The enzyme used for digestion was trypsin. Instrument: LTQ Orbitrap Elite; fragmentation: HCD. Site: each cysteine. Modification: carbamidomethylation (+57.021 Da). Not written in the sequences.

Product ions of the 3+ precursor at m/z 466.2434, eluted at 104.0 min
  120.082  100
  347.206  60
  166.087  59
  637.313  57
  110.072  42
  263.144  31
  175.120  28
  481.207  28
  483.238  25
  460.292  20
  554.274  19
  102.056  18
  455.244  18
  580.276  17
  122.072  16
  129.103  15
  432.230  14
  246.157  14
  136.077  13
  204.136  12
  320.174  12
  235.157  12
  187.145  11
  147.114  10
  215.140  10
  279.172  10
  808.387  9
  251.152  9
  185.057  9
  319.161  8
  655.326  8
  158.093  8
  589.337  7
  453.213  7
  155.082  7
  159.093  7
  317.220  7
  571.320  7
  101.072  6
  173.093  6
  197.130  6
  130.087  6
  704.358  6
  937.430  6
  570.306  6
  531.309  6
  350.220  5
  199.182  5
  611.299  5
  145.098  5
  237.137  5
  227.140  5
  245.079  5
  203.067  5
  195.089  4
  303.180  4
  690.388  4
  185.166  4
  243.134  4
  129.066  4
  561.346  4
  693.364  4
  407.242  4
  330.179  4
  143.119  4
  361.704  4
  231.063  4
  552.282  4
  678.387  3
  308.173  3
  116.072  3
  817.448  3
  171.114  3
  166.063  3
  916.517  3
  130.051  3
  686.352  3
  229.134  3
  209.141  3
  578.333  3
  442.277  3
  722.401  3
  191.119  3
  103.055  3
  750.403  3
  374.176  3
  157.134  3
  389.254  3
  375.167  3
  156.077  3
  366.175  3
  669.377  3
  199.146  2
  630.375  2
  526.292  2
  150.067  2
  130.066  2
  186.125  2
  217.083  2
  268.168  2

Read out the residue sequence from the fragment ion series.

Neutral precursor mass: 1395.708 Da, from m/z 466.2434 at charge 3+.

Here is the y series, read from the C-terminus and starting from water plus a proton (19.018):
y1 175.120: +156.102 = R
y2 246.157: +71.037 = A
y3 347.206: +101.049 = T
y4 460.292: +113.086 = L/I
y5 589.337: +129.045 = E
y6 704.358: +115.021 = D
y7 817.448: +113.090 = L/I
y8 916.517: +99.069 = V
Going from the last y ion to the whole peptide (MH+): 480.20 = an unresolved gap

b series from the N-terminal end, starting value H+ (1.007):
b2 231.063: +230.056 = tentatively D + D
b4 481.207: +250.144 = a gap that may be H + L/I (this step gives no order)
b5 580.276: +99.069 = V
b6 693.364: +113.088 = L/I
b7 808.387: +115.023 = D
b8 937.430: +129.043 = E

Together the steps give (230.056 Da)(250.144 Da)VLDELTAR, with each open stretch written as its mass. I and L are not distinguished.

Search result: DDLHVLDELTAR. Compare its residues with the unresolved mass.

230.056 = DD (calculated 230.054)
250.144 = LH (calculated 250.143)
Total: 1395.699 Da calculated, 1395.708 Da from the precursor.

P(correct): 0.99
Assigned peaks:
* 175.120 = y1 +R
* 246.157 = y2 +A
* 347.206 = y3 +T
* 460.292 = y4 +L
* 589.337 = y5 +E
* 704.358 = y6 +D
* 817.448 = y7 +L
* 916.517 = y8 +V
* 231.063 = b2 +DD
* 481.207 = b4 +LH
* 580.276 = b5 +V
* 693.364 = b6 +L
* 808.387 = b7 +D
* 937.430 = b8 +E
* 158.093 = y1-17
* 229.134 = y2-17
* 330.179 = y3-17
* 442.277 = y4-18
* 571.320 = y5-18
* 686.352 = y6-18
* 203.067 = a2
* 453.213 = a4
* 552.282 = a5
* 350.220 = internal-LHV
* 102.056 = immonium E
* 110.072 = immonium H